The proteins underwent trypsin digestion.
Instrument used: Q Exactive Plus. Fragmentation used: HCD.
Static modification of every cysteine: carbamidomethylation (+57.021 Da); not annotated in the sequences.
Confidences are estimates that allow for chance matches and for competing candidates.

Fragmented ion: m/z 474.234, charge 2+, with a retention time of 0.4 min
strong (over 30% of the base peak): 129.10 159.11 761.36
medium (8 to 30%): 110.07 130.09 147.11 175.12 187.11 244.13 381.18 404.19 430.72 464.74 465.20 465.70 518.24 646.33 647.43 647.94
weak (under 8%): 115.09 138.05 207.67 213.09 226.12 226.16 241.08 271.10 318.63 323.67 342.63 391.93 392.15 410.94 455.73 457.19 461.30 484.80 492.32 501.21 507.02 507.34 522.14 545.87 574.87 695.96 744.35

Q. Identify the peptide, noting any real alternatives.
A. SVDKNPCK (0.99)

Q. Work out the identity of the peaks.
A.
147.11  y1+ +K
404.19  y3+ +PC
518.24  y4+ +N
646.33  y5+ +K
323.67  y5++
761.36  y6+ +D
381.18  y6++
430.72  y7++ +V
187.11  b2+ +SV
129.10  y1-H2O+
130.09  y1-NH3+
501.21  y4-NH3+
159.11  a2+
244.13  int DK

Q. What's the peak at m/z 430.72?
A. You are looking at y7++ at m/z 430.72, which corresponds to the last 7 residues (VDKNPCK), charge 2+.